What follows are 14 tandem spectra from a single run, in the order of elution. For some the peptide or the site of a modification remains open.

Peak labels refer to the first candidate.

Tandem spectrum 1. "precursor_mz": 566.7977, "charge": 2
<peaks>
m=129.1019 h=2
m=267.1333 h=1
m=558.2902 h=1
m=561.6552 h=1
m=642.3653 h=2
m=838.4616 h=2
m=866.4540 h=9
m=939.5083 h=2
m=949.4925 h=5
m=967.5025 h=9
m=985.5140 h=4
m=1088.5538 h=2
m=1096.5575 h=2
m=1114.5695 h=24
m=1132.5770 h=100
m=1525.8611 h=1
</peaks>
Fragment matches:
| m/z | ion |
|---|---|
| 267.1333 | y2 |
| 642.3653 | b5 |
| 866.4540 | b7 |
| 967.5025 | b8 |
| 949.4925 | b8-H2O |
| 838.4616 | a7 |
| 939.5083 | a8 |
| 558.2902 | precursor-NH3^2+ |
Putative peptide: TQRQKSHTF, 90%
Modifications: none
Intensity explained: 18%
Protein match: Nuclear receptor coactivator (NCOA3, F1MVD0)
Stretches of unproven order: T1-K5, S6-H7

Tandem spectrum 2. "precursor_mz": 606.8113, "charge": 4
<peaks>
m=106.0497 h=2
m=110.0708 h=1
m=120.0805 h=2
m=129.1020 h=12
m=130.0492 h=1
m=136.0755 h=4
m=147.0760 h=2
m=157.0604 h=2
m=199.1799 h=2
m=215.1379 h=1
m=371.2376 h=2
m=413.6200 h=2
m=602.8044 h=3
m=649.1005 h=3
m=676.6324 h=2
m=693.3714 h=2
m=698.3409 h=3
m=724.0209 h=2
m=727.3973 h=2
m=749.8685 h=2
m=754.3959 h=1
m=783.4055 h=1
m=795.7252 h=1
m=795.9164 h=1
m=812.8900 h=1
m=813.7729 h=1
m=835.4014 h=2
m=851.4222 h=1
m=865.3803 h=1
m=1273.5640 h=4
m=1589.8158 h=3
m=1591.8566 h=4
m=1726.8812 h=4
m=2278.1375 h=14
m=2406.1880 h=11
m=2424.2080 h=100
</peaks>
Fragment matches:
| m/z | ion |
|---|---|
| 147.0760 | y1 |
| 1589.8158 | y12 |
| 1726.8812 | y13 |
| 698.3409 | b6 |
| 835.4014 | b7 |
| 1273.5640 | b10 |
| 2278.1375 | b18 |
| 130.0492 | y1-NH3 |
| 2424.2080 | precursor |
| 110.0708 | Imm-H |
| 136.0755 | Imm-Y |
Putative peptide: RDPTLDHHWDLWKKTYGKQ, 60%

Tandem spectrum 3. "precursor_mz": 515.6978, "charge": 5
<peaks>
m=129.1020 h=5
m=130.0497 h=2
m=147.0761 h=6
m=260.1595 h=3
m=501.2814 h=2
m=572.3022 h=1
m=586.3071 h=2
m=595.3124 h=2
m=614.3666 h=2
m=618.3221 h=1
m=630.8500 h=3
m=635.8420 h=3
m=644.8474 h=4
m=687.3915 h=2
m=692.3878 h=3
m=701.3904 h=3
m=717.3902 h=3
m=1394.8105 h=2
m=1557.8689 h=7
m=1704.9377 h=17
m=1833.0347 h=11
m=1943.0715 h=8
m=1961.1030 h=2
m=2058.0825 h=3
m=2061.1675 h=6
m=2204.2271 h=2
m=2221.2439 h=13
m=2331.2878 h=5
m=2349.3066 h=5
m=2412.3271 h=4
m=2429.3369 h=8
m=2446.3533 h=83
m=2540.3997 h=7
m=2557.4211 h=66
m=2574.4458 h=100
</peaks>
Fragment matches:
| m/z | ion |
|---|---|
| 1394.8105 | y11 |
| 1557.8689 | y12 |
| 1704.9377 | y13 |
| 1833.0347 | y14 |
| 1961.1030 | y15 |
| 2221.2439 | y17 |
| 2349.3066 | y18 |
| 2446.3533 | y19 |
| 501.2814 | b4 |
| 614.3666 | b5 |
| 130.0497 | y1-H2O |
| 1943.0715 | y15-H2O |
| 2204.2271 | y17-NH3 |
| 2331.2878 | y18-H2O |
| 2429.3369 | y19-NH3 |
| 2574.4458 | precursor |
Putative peptide: KPQFLQKFYKIRLPEREKPE, 90%
Modifications: none
Intensity explained: 68%
Protein match: FAT atypical cadherin 1 (FAT1, A0A3Q1M5W5)
Stretches of unproven order: K10-E20

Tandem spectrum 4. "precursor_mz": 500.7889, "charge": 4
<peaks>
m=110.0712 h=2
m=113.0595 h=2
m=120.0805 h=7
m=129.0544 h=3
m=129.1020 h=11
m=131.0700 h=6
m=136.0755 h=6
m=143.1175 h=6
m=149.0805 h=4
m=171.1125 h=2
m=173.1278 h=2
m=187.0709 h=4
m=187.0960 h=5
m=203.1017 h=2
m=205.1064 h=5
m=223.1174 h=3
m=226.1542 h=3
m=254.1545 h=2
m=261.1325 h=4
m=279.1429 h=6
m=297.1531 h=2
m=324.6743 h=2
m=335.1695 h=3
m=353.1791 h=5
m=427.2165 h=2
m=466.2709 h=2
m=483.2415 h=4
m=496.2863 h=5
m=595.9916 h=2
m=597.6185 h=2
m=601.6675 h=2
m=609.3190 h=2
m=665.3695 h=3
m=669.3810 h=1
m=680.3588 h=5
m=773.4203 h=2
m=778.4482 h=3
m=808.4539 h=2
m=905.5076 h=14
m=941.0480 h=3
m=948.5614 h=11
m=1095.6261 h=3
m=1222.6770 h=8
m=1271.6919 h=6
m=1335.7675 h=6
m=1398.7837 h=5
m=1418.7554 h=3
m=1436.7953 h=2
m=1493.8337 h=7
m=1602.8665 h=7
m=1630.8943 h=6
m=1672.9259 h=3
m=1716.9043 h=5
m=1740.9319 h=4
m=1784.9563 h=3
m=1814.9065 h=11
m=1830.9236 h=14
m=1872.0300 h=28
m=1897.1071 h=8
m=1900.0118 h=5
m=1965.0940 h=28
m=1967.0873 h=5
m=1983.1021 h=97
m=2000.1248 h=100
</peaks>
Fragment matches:
| m/z | ion |
|---|---|
| 609.3190 | y5 |
| 680.3588 | y6 |
| 808.4539 | y7 |
| 905.5076 | y8 |
| 1222.6770 | y11 |
| 1335.7675 | y12 |
| 1436.7953 | y13 |
| 1493.8337 | y14 |
| 1630.8943 | y15 |
| 1872.0300 | y17 |
| 254.1545 | b4^2+ |
| 665.3695 | b6 |
| 778.4482 | b7 |
| 948.5614 | b9 |
| 1095.6261 | b10 |
| 187.0709 | y2-H2O |
| 1740.9319 | y16-H2O |
| 324.6743 | b6-NH3^2+ |
| 466.2709 | b9-NH3^2+ |
| 496.2863 | precursor-H2O^4+ |
| 2000.1248 | precursor |
| 110.0712 | Imm-H |
| 120.0805 | Imm-F |
| 136.0755 | Imm-Y |
Putative peptide: KLQHGTILGFPKAKIYEG, 99%
Modifications: none
Intensity explained: 44%
Protein match: Glutamate dehydrogenase 1, mitochondrial (GLUD1, P00366)
Stretches of unproven order: L2-Q3, L8-G9, K14-G18

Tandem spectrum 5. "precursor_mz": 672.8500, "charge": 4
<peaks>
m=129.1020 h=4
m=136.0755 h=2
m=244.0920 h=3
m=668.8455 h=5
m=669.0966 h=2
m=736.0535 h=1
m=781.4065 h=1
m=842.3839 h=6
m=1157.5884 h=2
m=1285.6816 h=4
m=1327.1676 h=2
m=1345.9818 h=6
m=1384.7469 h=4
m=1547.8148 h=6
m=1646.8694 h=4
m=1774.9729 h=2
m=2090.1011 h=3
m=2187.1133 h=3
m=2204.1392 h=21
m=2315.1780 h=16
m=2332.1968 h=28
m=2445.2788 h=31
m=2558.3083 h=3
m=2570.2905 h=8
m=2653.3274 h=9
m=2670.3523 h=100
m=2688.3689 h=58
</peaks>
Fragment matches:
| m/z | ion |
|---|---|
| 1157.5884 | y9 |
| 1285.6816 | y10 |
| 1384.7469 | y11 |
| 1547.8148 | y12 |
| 1646.8694 | y13 |
| 1774.9729 | y14 |
| 2090.1011 | y16 |
| 2204.1392 | y17 |
| 2332.1968 | y18 |
| 2445.2788 | y19 |
| 244.0920 | b2 |
| 2187.1133 | y17-NH3 |
| 2315.1780 | y18-NH3 |
| 2688.3689 | precursor |
| 136.0755 | Imm-Y |
Putative peptide: ENIQNEWKVYVKKPLDREERD, 99%
Modifications: none
Intensity explained: 56%
Protein match: FAT atypical cadherin 1 (FAT1, A0A3Q1M5W5)
Stretches of unproven order: E1-N2, E6-W7, K13-D21

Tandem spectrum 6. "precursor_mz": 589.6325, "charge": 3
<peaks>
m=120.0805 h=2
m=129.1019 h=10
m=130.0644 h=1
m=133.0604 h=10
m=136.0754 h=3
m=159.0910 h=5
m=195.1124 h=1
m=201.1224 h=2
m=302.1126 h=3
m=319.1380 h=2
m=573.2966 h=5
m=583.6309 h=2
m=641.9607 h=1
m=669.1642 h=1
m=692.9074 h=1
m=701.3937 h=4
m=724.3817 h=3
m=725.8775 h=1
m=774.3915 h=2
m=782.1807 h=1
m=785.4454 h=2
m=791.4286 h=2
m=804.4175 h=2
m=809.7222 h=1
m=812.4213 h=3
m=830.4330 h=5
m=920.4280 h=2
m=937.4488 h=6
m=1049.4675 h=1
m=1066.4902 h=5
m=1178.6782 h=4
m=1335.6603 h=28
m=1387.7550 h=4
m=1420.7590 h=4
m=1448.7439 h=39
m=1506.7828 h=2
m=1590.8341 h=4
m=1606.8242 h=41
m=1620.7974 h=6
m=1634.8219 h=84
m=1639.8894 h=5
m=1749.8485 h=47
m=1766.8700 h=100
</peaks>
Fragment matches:
| m/z | ion |
|---|---|
| 133.0604 | y1 |
| 319.1380 | y2 |
| 774.3915 | y6 |
| 937.4488 | y7 |
| 1066.4902 | y8 |
| 573.2966 | b5 |
| 701.3937 | b6 |
| 830.4330 | b7 |
| 1335.6603 | b11 |
| 1448.7439 | b12 |
| 1634.8219 | b13 |
| 302.1126 | y2-NH3 |
| 920.4280 | y7-NH3 |
| 1049.4675 | y8-NH3 |
| 812.4213 | b7-H2O |
| 1606.8242 | a13 |
| 583.6309 | precursor-H2O^3+ |
| 1766.8700 | precursor |
| 136.0754 | Imm-Y |
| 159.0910 | Imm-W |
Putative peptide: SDRTIKEYARDIWN, 99%
Modifications: none
Intensity explained: 76%
Protein match: Glycogen phosphorylase, liver form (PYGL, Q0VCM4)
Stretches of unproven order: S1-I5, A9-D11

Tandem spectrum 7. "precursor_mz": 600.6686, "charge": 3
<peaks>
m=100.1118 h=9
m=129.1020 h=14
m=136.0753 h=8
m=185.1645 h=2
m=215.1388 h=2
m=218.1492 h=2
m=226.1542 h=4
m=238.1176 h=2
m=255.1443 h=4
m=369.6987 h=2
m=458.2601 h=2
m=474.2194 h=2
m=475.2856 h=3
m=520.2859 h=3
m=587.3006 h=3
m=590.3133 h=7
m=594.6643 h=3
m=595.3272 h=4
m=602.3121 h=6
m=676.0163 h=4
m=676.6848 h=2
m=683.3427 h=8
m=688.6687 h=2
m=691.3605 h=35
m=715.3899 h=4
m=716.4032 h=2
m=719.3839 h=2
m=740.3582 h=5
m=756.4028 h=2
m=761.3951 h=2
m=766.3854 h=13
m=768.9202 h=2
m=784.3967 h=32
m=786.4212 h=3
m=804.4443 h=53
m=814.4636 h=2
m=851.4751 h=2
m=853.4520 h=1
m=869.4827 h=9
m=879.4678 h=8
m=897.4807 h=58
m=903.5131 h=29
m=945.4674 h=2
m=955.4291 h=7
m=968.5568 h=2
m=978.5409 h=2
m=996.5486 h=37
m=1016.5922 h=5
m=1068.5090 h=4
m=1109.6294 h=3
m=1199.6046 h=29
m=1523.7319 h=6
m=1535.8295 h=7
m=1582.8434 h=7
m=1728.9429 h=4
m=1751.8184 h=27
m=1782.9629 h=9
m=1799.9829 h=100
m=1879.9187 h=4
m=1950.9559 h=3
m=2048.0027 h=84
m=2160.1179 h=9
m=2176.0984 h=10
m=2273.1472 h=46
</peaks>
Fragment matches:
| m/z | ion |
|---|---|
| 218.1492 | y2 |
| 475.2856 | y4 |
| 590.3133 | y5 |
| 691.3605 | y6 |
| 804.4443 | y7 |
| 903.5131 | y8 |
| 1016.5922 | y9 |
| 520.2859 | b4 |
| 683.3427 | b5 |
| 784.3967 | b6 |
| 897.4807 | b7 |
| 996.5486 | b8 |
| 1109.6294 | b9 |
| 1582.8434 | b13 |
| 458.2601 | y4-NH3 |
| 766.3854 | b6-H2O |
| 879.4678 | b7-H2O |
| 978.5409 | b8-H2O |
| 756.4028 | a6 |
| 869.4827 | a7 |
| 968.5568 | a8 |
| 594.6643 | precursor-H2O^3+ |
| 1799.9829 | precursor |
| 215.1388 | TL internal |
| 474.2194 | TDKE internal |
| 136.0753 | Imm-Y |
Putative peptide: SRYLYTLVITDKEKA, 99%
Modifications: none
Intensity explained: 57%
Protein match: Large ribosomal subunit protein eL38 (RPL38, Q32PB9)
Stretches of unproven order: S1-L4, K12-E13, K14-A15

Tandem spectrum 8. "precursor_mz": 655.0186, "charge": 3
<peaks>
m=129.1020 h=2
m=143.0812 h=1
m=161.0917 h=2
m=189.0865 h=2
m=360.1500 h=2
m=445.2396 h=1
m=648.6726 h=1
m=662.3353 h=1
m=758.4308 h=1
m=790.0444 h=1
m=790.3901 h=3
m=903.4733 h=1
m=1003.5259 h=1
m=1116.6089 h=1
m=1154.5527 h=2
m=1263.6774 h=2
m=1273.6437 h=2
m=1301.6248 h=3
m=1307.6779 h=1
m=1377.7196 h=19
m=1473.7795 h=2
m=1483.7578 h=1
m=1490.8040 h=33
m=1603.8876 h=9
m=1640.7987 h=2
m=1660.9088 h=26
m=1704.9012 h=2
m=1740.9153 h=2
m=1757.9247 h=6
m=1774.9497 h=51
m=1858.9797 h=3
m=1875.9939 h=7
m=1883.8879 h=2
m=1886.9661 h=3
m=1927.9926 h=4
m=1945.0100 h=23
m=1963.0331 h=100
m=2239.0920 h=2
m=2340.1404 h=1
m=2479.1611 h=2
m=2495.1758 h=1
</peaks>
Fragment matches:
| m/z | ion |
|---|---|
| 1003.5259 | y8 |
| 1116.6089 | y9 |
| 1263.6774 | y10 |
| 1377.7196 | y11 |
| 1490.8040 | y12 |
| 1603.8876 | y13 |
| 1660.9088 | y14 |
| 1774.9497 | y15 |
| 1875.9939 | y16 |
| 189.0865 | b2 |
| 360.1500 | b4 |
| 1473.7795 | y12-NH3 |
| 1757.9247 | y15-NH3 |
| 1858.9797 | y16-NH3 |
| 161.0917 | a2 |
| 1963.0331 | precursor |
Putative peptide: STNGLINFIKQEREARS, 99%
Modifications: none
Intensity explained: 80%
Protein match: Glucose-6-phosphate isomerase (GPI, Q3ZBD7)
Stretches of unproven order: K10-S17

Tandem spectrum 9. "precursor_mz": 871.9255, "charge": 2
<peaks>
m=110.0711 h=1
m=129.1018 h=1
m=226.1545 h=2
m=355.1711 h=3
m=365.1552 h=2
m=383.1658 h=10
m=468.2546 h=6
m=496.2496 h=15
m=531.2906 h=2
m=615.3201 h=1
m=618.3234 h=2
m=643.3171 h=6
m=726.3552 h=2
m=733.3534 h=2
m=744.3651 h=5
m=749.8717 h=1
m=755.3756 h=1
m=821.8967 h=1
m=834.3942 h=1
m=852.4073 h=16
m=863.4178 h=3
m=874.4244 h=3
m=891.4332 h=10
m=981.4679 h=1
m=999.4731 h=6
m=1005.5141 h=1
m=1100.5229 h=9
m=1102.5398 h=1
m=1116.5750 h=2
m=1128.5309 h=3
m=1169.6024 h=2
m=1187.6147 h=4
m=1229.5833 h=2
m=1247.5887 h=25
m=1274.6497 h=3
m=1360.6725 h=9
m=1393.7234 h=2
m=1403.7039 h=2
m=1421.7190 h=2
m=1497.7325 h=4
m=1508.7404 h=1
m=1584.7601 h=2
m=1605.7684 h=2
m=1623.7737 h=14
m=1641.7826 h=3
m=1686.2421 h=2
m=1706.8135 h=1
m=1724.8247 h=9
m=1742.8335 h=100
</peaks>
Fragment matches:
| m/z | ion |
|---|---|
| 852.4073 | y8 |
| 999.4731 | y9 |
| 1100.5229 | y10 |
| 1247.5887 | y11 |
| 1360.6725 | y12 |
| 1497.7325 | y13 |
| 1584.7601 | y14 |
| 1641.7826 | y15 |
| 383.1658 | b4 |
| 496.2496 | b5 |
| 643.3171 | b6 |
| 744.3651 | b7 |
| 891.4332 | b8 |
| 1116.5750 | b10 |
| 1187.6147 | b11 |
| 1274.6497 | b12 |
| 1421.7190 | b13 |
| 1508.7404 | b14 |
| 1623.7737 | b15 |
| 834.3942 | y8-H2O |
| 981.4679 | y9-H2O |
| 1229.5833 | y11-H2O |
| 365.1552 | b4-H2O |
| 726.3552 | b7-H2O |
| 1169.6024 | b11-H2O |
| 1403.7039 | b13-H2O |
| 1605.7684 | b15-H2O |
| 355.1711 | a4 |
| 468.2546 | a5 |
| 615.3201 | a6 |
| 1393.7234 | a13 |
| 1742.8335 | precursor |
| 226.1545 | PK internal |
| 531.2906 | PKASF internal |
| 618.3234 | PKASFS internal |
| 110.0711 | Imm-H |
Putative peptide: TGSHIFTFPKASFSDT, 99%
Modifications: none
Intensity explained: 90%
Protein match: E3 ubiquitin-protein ligase TRIM38 (TRIM38, Q58DK8)
Stretches of unproven order: P9-K10

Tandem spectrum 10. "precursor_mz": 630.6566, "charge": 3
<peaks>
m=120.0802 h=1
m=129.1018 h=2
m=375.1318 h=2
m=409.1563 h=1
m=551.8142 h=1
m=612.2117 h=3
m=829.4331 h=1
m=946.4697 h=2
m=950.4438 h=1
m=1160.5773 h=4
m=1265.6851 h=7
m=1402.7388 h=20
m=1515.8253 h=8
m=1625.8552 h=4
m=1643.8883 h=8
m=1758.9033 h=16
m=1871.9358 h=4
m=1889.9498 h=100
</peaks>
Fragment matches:
| m/z | ion |
|---|---|
| 551.8142 | y9^2+ |
| 1265.6851 | y10 |
| 1402.7388 | y11 |
| 1515.8253 | y12 |
| 1643.8883 | y13 |
| 1758.9033 | y14 |
| 375.1318 | b3 |
| 1625.8552 | y13-H2O |
| 1889.9498 | precursor |
Putative peptide: MDQLHYVTELTDRIR, 90%
Modifications: none
Intensity explained: 89%
Stretches of unproven order: V7-R15

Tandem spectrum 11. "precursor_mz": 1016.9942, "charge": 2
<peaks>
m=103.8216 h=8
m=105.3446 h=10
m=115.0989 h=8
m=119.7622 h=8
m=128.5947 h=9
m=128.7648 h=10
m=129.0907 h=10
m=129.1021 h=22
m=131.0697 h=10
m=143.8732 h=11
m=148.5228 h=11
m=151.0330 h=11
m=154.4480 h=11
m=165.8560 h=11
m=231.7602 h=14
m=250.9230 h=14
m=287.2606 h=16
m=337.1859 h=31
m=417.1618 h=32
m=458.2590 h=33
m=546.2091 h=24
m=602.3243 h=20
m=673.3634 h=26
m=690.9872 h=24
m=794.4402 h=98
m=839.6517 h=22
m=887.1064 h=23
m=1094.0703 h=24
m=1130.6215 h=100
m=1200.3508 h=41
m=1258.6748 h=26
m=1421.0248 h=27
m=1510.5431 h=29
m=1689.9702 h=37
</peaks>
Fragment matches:
| m/z | ion |
|---|---|
| 458.2590 | y5 |
| 794.4402 | y9 |
| 1130.6215 | y13 |
| 1258.6748 | y14 |
| 417.1618 | b4 |
| 546.2091 | b5 |
| 337.1859 | PPAA internal |
Putative peptide: [Acetyl]-SSEAETQQPPAAPPAAPALSA, 90%
Modifications: acetylation on the N-terminus
Intensity explained: 42%
Protein match: Y-box-binding protein 1 (YBX1, P67808)
Stretches of unproven order: S1-A4, T6-Q7, P9-A12, P13-A16, P17-A21

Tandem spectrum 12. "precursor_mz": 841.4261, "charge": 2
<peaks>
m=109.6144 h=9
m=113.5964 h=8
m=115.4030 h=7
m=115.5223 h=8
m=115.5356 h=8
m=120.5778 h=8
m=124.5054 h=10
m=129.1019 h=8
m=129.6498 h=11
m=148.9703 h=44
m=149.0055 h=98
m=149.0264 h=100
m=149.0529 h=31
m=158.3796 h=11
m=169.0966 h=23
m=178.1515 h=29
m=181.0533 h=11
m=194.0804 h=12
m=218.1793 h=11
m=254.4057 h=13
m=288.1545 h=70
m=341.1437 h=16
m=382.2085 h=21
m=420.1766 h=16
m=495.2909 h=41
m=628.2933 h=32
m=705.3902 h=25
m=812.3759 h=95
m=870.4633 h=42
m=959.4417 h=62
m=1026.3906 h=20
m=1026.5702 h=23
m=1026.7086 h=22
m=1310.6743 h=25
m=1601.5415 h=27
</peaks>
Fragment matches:
| m/z | ion |
|---|---|
| 288.1545 | y3 |
| 628.2933 | y6 |
| 812.3759 | y8 |
| 959.4417 | y9 |
| 870.4633 | b8 |
| 705.3902 | b7-H2O |
| 341.1437 | PDQ internal |
| 382.2085 | PGIN internal |
| 495.2909 | PGINI internal |
Putative peptide: EVPGINIFPSPDQPAT, 90%
Modifications: none
Intensity explained: 41%
Protein match: CREB-regulated transcription coactivator 2 (CRTC2, Q08E26)
Stretches of unproven order: E1-I7, P9-S10, P11-Q13, P14-T16

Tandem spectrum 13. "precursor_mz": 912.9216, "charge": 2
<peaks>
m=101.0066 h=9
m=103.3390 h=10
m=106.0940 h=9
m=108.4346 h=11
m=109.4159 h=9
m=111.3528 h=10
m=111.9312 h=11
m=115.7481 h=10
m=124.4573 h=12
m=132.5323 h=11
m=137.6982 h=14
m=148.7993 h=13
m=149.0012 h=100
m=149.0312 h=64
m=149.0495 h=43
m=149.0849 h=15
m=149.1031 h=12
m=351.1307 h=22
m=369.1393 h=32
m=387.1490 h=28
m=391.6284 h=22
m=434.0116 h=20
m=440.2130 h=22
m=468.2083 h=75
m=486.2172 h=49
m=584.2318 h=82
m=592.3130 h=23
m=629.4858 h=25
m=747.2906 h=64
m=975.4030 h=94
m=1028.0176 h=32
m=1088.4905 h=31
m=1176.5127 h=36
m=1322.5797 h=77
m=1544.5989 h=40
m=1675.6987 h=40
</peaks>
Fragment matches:
| m/z | ion |
|---|---|
| 584.2318 | y5 |
| 747.2906 | y6 |
| 975.4030 | y8 |
| 1088.4905 | y9 |
| 1322.5797 | y11 |
| 387.1490 | b4-NH3 |
| 486.2172 | b5-NH3 |
Putative peptide: QTSSVFSIEVYPEDHS, 90%
Modifications: none
Intensity explained: 36%
Protein match: Dystroglycan 1 (DAG1, O18738)
Stretches of unproven order: Q1-V5, F6-S7, E9-V10, P12-S16

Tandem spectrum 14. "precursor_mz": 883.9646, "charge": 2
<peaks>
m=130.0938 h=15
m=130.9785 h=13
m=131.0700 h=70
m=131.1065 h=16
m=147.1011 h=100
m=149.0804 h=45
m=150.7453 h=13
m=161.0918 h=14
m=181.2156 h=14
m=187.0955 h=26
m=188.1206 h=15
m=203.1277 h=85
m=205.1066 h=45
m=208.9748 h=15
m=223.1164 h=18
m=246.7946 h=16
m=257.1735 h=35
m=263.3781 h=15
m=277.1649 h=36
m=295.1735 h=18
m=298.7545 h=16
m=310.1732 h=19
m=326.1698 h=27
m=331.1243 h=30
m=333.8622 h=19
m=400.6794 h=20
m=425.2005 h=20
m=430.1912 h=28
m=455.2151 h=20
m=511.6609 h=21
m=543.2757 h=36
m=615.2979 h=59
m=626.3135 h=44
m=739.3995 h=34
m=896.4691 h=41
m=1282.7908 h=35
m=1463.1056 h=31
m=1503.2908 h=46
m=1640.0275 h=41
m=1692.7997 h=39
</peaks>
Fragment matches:
| m/z | ion |
|---|---|
| 161.0918 | y2 |
| 615.2979 | y6 |
| 896.4691 | y9 |
| 331.1243 | b3 |
| 430.1912 | b4 |
| 543.2757 | b5 |
| 626.3135 | b6-H2O |
| 739.3995 | b7-H2O |
| 326.1698 | PVE internal |
| 455.2151 | PVEE internal |
Putative peptide: DSQVITINPALPVEEAA, 90%
Modifications: none
Intensity explained: 27%
Protein match: 6-phosphogluconolactonase (PGLS, Q2TBQ8)
Stretches of unproven order: D1-Q3, T6-N8, P9-L11, P12-E15

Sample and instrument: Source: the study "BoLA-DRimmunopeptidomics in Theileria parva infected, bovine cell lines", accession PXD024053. Taxon: Bos taurus. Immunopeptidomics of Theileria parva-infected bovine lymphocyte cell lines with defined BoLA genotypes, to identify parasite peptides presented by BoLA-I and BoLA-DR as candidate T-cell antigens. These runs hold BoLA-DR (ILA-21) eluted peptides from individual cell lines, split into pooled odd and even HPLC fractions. Protease digestion: not performed.